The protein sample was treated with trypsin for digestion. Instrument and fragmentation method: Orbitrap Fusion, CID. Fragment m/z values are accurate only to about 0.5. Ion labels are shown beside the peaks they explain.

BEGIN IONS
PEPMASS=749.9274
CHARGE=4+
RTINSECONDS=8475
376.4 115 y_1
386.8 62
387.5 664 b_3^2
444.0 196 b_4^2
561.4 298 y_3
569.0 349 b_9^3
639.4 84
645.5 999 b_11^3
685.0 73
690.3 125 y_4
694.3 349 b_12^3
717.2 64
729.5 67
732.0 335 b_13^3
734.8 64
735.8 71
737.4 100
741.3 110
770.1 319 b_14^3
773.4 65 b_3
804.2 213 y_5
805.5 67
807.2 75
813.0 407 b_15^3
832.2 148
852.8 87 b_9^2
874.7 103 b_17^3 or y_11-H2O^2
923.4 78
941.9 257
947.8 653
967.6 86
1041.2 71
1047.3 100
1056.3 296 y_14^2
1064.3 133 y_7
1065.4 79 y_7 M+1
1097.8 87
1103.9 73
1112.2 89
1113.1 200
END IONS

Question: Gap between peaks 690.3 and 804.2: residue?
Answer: The step is 113.9; asparagine (N) has residue mass 114.0 and matches it.

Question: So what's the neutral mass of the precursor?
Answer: It is 2995.680 Da, since (m/z − 1.00728) × 4 gives that value.

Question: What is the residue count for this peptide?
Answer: Peptide length = 18 residues.

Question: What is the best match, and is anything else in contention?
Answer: [TMT6plex]-AK[TMT6plex]DLPTFK[TMT6plex]DNDFLNEGQK[TMT6plex] [99%]

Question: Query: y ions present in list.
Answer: y1, y3, y4, y5, y7 and y14.

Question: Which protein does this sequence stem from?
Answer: Phosphatidylinositol 5-phosphate 4-kinase type-2 beta (PIP4K2B, P78356), residues 232 to 249.